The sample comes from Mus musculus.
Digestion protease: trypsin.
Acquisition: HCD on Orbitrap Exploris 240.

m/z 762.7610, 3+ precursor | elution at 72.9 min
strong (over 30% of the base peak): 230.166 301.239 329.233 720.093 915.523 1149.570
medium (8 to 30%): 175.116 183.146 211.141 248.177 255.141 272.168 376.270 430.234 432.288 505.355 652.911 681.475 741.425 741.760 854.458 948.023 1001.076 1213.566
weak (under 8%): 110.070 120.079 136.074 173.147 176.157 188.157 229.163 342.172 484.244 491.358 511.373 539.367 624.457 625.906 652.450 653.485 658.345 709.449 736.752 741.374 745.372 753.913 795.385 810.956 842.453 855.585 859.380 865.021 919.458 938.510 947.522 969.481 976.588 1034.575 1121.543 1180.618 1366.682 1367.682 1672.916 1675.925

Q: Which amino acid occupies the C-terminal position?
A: R = arginine.

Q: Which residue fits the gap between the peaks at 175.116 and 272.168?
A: Taking the difference yields 97.052, in agreement with proline (P), residue mass 97.053.

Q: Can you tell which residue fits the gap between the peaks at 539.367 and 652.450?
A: The observed gap, 113.083, agrees with the residue mass of leucine or isoleucine (L/I), 113.084.

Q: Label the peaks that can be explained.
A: 175.116 (y1 +R), 272.168 (y2 +P), 430.234 (y4 +AS), 658.345 (y6 +VE), 329.233 (b1 +(+229.16)-V), 539.367 (b3 +PI), 652.450 (b4 +L), 505.355 (b5++ +K(+229.16)), 255.141 (y2-NH3), 342.172 (y3-NH3), 741.374 (y7-CH4SO), 854.458 (y8-CH4SO), 969.481 (y9-CH4SO), 1213.566 (y11-CH4SO), 301.239 (a1), 511.373 (a3), 624.457 (a4), 741.425 (p-CH4SO+++), 681.475 (int(PILK(+229.16))), 230.166 (whole tag), 741.760 (p-CH4SO+++ M+1)

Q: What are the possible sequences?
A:
#1 (+229.16)-VPILK(+229.16)PM(+15.99)DLM(+15.99)VEASPR	0.99

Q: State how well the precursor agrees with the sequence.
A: Calculation gives m/z 762.7704, hence an error of -12.3 ppm.

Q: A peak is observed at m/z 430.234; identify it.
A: m/z 430.234 represents y4, namely the last 4 residues (ASPR), charge 1+.

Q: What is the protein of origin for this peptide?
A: Serine/threonine-protein phosphatase 2A 55 kDa regulatory subunit B delta isoform (Ppp2r2d, Q925E7), residues 160 to 175.

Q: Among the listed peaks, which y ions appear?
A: y1, y2, y4 and y6.